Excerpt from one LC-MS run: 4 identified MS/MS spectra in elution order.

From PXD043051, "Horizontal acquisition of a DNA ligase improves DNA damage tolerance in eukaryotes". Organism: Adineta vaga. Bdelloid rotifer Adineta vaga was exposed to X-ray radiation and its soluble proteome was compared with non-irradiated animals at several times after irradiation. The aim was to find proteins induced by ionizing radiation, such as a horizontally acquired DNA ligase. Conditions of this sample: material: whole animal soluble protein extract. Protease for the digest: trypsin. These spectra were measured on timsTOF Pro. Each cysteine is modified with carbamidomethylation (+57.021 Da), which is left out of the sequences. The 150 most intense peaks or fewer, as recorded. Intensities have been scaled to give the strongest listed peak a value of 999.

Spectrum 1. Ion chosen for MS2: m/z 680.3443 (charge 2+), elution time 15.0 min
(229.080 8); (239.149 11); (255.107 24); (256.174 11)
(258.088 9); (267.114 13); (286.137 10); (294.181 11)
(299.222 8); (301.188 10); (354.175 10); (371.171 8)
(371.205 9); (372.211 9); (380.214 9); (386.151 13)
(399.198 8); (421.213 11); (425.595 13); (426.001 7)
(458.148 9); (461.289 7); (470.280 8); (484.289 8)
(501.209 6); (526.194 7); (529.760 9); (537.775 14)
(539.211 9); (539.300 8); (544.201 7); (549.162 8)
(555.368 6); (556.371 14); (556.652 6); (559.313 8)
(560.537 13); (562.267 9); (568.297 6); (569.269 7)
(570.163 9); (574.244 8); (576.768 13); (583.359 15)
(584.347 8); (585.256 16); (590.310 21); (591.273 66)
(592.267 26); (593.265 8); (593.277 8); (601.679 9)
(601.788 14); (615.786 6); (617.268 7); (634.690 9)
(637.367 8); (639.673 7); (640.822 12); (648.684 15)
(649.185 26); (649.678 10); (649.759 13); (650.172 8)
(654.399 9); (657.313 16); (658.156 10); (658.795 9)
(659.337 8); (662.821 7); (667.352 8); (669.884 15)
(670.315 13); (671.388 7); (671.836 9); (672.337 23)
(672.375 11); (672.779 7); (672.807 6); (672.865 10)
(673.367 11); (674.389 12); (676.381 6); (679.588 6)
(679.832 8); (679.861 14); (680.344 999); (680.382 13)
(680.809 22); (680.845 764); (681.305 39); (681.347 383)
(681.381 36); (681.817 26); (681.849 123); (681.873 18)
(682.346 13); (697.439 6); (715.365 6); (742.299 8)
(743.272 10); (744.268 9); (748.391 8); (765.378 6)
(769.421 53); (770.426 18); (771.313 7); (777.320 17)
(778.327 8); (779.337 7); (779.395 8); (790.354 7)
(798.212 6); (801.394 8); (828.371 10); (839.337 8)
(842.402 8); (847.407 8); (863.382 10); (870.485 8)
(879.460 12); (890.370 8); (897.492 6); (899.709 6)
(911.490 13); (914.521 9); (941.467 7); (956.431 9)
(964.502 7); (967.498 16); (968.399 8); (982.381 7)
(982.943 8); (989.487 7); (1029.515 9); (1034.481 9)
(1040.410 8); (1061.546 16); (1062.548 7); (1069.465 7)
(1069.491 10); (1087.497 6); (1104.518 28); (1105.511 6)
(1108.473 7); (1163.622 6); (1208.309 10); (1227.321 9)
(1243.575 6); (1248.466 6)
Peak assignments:
591.273: y4
777.320: y6
989.487: y8
1104.518: y9
256.174: b2
371.205: b3
470.280: b4
583.359: b5
654.399: b6
769.421: b7
897.492: b8
574.244: y4-NH3
1087.497: y9-NH3
1243.575: y10-NH3
239.149: b2-NH3
354.175: b3-NH3
637.367: b6-NH3
879.460: b8-H2O
671.836: prec-NH3++
680.344: prec++
484.289: internal RDVL
680.845: prec++ 13C
681.347: prec++ 13C2
681.849: prec++ 13C3
770.426: b7 13C
778.327: y6 13C
779.337: y6 13C2
ID: VRDVLADQCQR
Confidence: secure

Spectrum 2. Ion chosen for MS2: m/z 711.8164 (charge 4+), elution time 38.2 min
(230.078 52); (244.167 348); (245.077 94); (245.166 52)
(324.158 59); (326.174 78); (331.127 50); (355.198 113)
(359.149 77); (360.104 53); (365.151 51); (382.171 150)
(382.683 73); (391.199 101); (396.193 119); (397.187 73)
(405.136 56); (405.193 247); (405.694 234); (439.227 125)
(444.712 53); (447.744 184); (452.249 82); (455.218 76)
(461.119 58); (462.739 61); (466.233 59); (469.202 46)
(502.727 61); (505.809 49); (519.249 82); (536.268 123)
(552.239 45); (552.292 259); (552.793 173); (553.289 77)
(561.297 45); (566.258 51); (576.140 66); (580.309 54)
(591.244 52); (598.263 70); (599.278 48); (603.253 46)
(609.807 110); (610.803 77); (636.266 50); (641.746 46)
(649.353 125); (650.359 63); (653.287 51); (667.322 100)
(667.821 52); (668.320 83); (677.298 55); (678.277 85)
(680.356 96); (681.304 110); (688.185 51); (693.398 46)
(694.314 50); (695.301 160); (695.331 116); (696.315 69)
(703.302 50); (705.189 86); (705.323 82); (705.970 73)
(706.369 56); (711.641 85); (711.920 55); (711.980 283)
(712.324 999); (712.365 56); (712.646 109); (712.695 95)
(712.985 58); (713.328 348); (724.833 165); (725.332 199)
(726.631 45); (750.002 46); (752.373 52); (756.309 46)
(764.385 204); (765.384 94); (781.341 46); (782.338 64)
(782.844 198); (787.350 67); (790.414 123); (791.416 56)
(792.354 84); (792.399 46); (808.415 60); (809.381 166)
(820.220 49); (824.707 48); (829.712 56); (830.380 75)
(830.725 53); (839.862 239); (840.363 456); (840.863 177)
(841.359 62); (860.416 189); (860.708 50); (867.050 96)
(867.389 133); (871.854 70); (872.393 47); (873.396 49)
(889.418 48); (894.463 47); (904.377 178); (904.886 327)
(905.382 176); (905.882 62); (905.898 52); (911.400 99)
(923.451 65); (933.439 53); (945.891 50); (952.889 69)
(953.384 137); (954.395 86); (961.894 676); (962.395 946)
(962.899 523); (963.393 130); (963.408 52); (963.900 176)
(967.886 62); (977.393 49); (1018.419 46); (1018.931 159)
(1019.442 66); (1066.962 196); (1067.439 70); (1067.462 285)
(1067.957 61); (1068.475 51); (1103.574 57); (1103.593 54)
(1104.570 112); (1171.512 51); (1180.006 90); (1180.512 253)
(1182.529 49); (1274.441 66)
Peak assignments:
244.167: y2
536.268: y4
649.353: y5
764.385: y6
1103.574: y9
552.292: y9++
609.807: y10++
667.322: y11++
724.833: y12++
782.338: y13++
839.862: y14++
904.377: y15++
603.253: y15+++
961.894: y16++
1066.962: y18++
1180.006: y20++
829.712: y21+++
872.393: y22+++
230.078: b2
809.381: b7
405.193: b7++
519.249: b9++
756.309: b13++
355.198: y3-H2O
952.889: y16-H2O++
953.384: y16-NH3++
1171.512: y20-NH3++
469.202: b4-NH3
566.258: b5-NH3
694.314: b6-H2O
695.301: b6-NH3
792.354: b7-NH3
396.193: b7-H2O++
967.886: b17-H2O++
324.158: internal PEP
326.174: internal PID
360.104: internal DED
452.249: internal KPEP
455.218: internal EPID
461.119: internal DDDD
405.694: b7++ 13C
552.793: y9++ 13C
650.359: y5 13C
667.821: y11++ 13C
668.320: y11++ 13C2
725.332: y12++ 13C
765.384: y6 13C
840.363: y14++ 13C
840.863: y14++ 13C2
841.359: y14++ 13C3
904.886: y15++ 13C
905.382: y15++ 13C2
905.882: y15++ 13C3
962.395: y16++ 13C
962.899: y16++ 13C2
963.393: y16++ 13C3
963.408: y16++ 13C3
1067.462: y18++ 13C
1067.957: y18++ 13C2
ID: NDQKPEPIDEDDDDDPNKDIYEPK
Confidence: secure

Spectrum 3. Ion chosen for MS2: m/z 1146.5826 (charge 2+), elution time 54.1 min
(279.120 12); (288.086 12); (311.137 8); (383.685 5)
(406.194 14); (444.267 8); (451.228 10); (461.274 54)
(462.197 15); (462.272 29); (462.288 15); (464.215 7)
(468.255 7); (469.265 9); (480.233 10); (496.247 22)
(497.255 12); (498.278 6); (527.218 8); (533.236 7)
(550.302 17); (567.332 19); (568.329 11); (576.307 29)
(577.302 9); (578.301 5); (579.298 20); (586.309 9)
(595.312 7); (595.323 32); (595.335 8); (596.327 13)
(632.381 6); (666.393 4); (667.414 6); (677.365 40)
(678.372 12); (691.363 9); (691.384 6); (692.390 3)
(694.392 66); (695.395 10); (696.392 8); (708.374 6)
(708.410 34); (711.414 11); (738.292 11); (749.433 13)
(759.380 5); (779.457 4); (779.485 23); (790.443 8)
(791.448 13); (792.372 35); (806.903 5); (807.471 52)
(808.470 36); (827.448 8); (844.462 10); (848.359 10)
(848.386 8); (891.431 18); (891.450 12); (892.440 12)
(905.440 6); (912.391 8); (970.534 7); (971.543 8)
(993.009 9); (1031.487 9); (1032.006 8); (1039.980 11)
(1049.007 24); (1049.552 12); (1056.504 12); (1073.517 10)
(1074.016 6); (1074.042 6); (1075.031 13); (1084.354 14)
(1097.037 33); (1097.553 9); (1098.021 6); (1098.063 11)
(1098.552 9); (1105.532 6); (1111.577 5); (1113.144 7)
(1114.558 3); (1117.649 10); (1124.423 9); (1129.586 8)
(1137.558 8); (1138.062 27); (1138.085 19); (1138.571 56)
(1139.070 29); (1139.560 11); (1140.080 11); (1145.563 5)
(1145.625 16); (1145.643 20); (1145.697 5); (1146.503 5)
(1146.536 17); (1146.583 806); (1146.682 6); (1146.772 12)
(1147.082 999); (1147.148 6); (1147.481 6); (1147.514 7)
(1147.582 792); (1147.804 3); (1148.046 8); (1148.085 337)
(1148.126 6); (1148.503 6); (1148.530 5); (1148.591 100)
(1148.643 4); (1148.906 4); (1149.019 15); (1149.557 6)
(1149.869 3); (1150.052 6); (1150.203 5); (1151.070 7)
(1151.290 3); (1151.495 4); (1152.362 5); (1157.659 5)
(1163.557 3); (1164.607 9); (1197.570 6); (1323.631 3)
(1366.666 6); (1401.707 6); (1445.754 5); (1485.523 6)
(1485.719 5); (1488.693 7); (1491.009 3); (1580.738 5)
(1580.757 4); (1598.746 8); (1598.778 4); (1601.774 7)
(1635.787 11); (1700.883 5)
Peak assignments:
461.274: y4
576.307: y5
792.372: y7
891.450: y8
1598.746: y14
1097.037: y20++
595.323: b6
694.392: b7
807.471: b8
970.534: b9
1401.707: b13
1073.517: b20++
1580.738: y14-H2O
577.302: b6-H2O
677.365: b7-NH3
790.443: b8-NH3
666.393: a7
1137.558: prec-H2O++
1138.062: prec-NH3++
1146.583: prec++
496.247: internal PNNGL
497.255: internal PNNGL 13C
578.301: b6-H2O 13C
596.327: b6 13C
678.372: b7-NH3 13C
695.395: b7 13C
808.470: b8 13C
971.543: b9 13C
1074.016: b20++ 13C
1138.571: prec-NH3++ 13C
1139.070: prec-NH3++ 13C2
1147.082: prec++ 13C
ID: VPNNGLVIYCGTIVTDDGKEK
Confidence: secure

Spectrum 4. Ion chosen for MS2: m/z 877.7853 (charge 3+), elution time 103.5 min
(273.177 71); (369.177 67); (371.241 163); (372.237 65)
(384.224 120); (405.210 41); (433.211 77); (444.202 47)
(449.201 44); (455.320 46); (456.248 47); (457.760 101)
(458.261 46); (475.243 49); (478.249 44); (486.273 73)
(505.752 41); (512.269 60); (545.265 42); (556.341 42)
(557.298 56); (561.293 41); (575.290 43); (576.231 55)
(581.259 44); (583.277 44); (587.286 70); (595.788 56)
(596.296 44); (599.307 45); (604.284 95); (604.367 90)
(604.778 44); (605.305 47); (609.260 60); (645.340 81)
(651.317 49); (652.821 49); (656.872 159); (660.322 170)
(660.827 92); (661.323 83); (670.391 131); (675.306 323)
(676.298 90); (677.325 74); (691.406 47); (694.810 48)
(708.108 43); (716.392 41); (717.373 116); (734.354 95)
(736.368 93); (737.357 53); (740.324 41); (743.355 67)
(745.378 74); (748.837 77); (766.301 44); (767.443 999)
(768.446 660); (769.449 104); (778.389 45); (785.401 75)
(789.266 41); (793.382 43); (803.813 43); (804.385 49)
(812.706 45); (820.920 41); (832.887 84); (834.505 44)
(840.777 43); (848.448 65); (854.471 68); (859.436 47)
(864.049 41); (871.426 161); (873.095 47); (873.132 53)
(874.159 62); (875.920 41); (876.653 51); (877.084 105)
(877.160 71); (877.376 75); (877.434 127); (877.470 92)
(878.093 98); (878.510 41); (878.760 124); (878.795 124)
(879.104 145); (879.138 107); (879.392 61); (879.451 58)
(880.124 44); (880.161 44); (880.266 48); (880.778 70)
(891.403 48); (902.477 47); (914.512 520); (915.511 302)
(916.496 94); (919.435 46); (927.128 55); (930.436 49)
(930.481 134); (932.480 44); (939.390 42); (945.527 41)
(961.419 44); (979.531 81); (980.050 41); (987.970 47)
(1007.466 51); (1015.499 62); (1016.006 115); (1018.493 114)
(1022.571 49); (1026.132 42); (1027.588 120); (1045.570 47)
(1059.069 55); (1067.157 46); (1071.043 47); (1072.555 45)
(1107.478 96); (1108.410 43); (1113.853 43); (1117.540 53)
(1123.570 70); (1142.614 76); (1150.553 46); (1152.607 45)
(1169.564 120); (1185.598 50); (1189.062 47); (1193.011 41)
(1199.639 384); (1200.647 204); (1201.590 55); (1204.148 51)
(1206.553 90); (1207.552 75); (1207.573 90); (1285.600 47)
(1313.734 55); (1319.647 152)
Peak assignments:
371.241: y3
486.273: y4
670.391: y6
767.443: y7
384.224: y7++
914.512: y8
457.760: y8++
1027.588: y9
1142.614: y10
1199.639: y11
656.872: y12++
675.306: b6
871.426: b8
1018.493: b9
1206.553: b11
1319.647: b12
1201.590: y22-NH3++
433.211: internal GDLF
645.340: internal PVFMGL
458.261: y8++ 13C
768.446: y7 13C
769.449: y7 13C2
915.511: y8 13C
1200.647: y11 13C
1207.552: b11 13C
ID: IVTDDMPVFMGLIGDLFPALDVPR
Confidence: secure